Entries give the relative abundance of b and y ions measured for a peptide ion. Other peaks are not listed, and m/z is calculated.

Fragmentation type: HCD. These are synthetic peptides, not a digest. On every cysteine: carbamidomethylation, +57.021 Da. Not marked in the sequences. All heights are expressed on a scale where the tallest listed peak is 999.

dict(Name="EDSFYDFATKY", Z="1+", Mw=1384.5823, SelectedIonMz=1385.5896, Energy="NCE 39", peakList={182.081: (35, "y1+"), 245.077: (872, "b2+"), 310.176: (556, "y2+"), 332.109: (999, "b3+"), 411.224: (123, "y3+"), 479.177: (157, "b4+"), 482.261: (53, "y4+"), 629.329: (37, "y5+"), 642.241: (32, "b5+"), 757.268: (43, "b6+")})

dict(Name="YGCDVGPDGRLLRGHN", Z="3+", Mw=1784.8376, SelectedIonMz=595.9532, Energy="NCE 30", peakList={133.061: (252, "y1+"), 221.092: (143, "b2+"), 381.123: (117, "b3+"), 461.770: (273, "y8++"), 483.242: (14, "y4+"), 496.150: (107, "b4+"), 567.810: (118, "y10++"), 595.218: (26, "b5+"), 596.321: (999, "y11++"), 596.326: (999, "y5+"), 645.855: (410, "y12++"), 703.368: (441, "y13++"), 783.384: (316, "y14++"), 811.894: (715, "y15++"), 922.533: (18, "y8+")})

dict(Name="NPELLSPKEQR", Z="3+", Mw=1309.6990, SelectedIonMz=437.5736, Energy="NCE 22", peakList={175.119: (11, "y1+"), 212.103: (101, "b2+"), 216.614: (4, "y3++"), 280.661: (17, "y4++"), 303.178: (81, "y2+"), 329.188: (231, "y5++"), 341.146: (56, "b3+"), 372.704: (999, "y6++"), 429.246: (433, "y7++"), 454.230: (36, "b4+"), 485.788: (373, "y8++"), 504.772: (10, "b9++"), 550.309: (583, "y9++"), 567.314: (20, "b5+"), 598.835: (436, "y10++"), 654.346: (3, "b6+"), 657.368: (48, "y5+"), 744.400: (28, "y6+"), 857.484: (11, "y7+"), 970.568: (3, "y8+")})

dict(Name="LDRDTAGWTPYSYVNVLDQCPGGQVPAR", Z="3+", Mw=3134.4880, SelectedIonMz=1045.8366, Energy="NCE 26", peakList={175.119: (90, "y1+"), 343.209: (801, "y3+"), 391.219: (141, "y8++"), 442.277: (127, "y4+"), 471.235: (125, "y9++"), 535.264: (41, "y10++"), 557.270: (22, "b10++"), 570.336: (20, "y5+"), 601.294: (17, "b5+"), 627.357: (64, "y6+"), 638.801: (23, "b11++"), 649.320: (41, "y12++"), 672.331: (70, "b6+"), 682.318: (53, "b12++"), 684.379: (69, "y7+"), 698.854: (23, "y13++"), 729.353: (29, "b7+"), 755.875: (27, "y14++"), 763.849: (57, "b13++"), 781.432: (999, "y8+"), 805.409: (32, "y15++"), 813.383: (62, "b14++"), 870.405: (97, "b15++"), 915.432: (235, "b8+"), 919.939: (214, "b16++"), 930.457: (17, "y17++"), 941.462: (331, "y9+"), 976.481: (41, "b17++"), 1016.480: (521, "b9+"), 1060.515: (71, "y19++"), 1069.521: (168, "y10+"), 1111.039: (26, "y20++"), 1178.039: (59, "b20++"), 1184.548: (398, "y11+"), 1276.596: (95, "b11+"), 1297.632: (346, "y12+"), 1363.628: (65, "b12+"), 1396.700: (66, "y13+"), 1510.743: (144, "y14+"), 1526.691: (64, "b13+"), 1609.812: (48, "y15+"), 1625.759: (68, "b14+"), 1739.802: (23, "b15+"), 1838.871: (34, "b16+")})

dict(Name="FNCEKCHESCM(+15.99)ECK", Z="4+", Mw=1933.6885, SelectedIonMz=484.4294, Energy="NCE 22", peakList={147.113: (41, "y1+"), 262.119: (66, "b2+"), 292.114: (54, "y4++"), 307.143: (123, "y2+"), 369.145: (57, "b8+++"), 372.130: (27, "y5++"), 398.155: (50, "b9+++"), 415.646: (41, "y6++"), 436.186: (172, "y3+"), 451.499: (80, "b10+++"), 462.175: (57, "y10+++"), 480.167: (908, "y7++"), 488.692: (38, "b7++"), 500.511: (35, "b11+++"), 505.189: (14, "y11+++"), 543.525: (60, "b12+++"), 553.213: (60, "b8++"), 558.533: (307, "y12+++"), 583.221: (146, "y4+"), 596.547: (999, "y13+++"), 596.729: (53, "b9++"), 628.712: (14, "y9++"), 676.744: (191, "b10++"), 743.252: (42, "y5+"), 750.262: (42, "b11++"), 757.281: (11, "y11++"), 814.783: (28, "b12++"), 830.284: (36, "y6+")})

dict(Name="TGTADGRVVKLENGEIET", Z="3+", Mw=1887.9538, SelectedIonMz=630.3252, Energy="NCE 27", peakList={120.066: (999, "y1+"), 159.076: (216, "b2+"), 249.108: (137, "y2+"), 260.124: (188, "b3+"), 493.275: (102, "b10++"), 758.379: (175, "b8+"), 764.392: (530, "b15++"), 815.426: (239, "y15++"), 820.934: (434, "b16++"), 857.448: (386, "b9+"), 885.455: (525, "b17++")})

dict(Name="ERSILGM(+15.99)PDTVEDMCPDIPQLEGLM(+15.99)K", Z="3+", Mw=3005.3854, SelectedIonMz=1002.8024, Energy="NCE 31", peakList={147.113: (42, "y1+"), 286.151: (30, "b2+"), 294.148: (86, "y2+"), 464.254: (199, "y4+"), 466.250: (261, "y8++"), 486.267: (82, "b4+"), 522.792: (33, "y9++"), 558.771: (87, "b10++"), 593.296: (137, "y5+"), 599.351: (219, "b5+"), 608.306: (31, "b11++"), 628.831: (102, "y11++"), 656.373: (72, "b6+"), 706.380: (148, "y6+"), 708.847: (60, "y12++"), 730.340: (158, "b13++"), 795.861: (25, "b14++"), 803.408: (560, "b7+"), 834.439: (37, "y7+"), 875.876: (23, "b15++"), 931.492: (999, "y8+"), 1015.488: (78, "b9+"), 1044.576: (106, "y9+"), 1116.535: (69, "b10+"), 1159.603: (57, "y10+"), 1215.604: (96, "b11+"), 1256.656: (532, "y11+"), 1344.646: (91, "b12+"), 1416.686: (87, "y12+"), 1459.673: (137, "b13+"), 1547.727: (28, "y13+"), 1590.714: (109, "b14+"), 1750.745: (46, "b15+")})

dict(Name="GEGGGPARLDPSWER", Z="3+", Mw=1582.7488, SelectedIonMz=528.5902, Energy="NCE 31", peakList={175.119: (63, "y1+"), 187.071: (171, "b2+"), 244.093: (32, "b3+"), 337.666: (45, "y5++"), 490.241: (29, "y3+"), 529.773: (7, "y8++"), 565.291: (8, "y9++"), 577.273: (32, "y4+"), 613.817: (84, "y10++"), 642.328: (100, "y11++"), 670.839: (125, "y12++"), 674.326: (438, "y5+"), 699.350: (999, "y13++"), 789.353: (9, "y6+"), 910.438: (11, "b10+")})

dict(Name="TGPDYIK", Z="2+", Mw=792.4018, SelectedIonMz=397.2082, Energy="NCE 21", peakList={147.113: (108, "y1+"), 159.076: (355, "b2+"), 260.197: (31, "y2+"), 318.174: (999, "y5++"), 346.684: (149, "y6++"), 371.156: (21, "b4+"), 423.260: (47, "y3+"), 534.219: (19, "b5+"), 538.287: (63, "y4+"), 635.340: (667, "y5+"), 647.304: (31, "b6+"), 692.361: (370, "y6+")})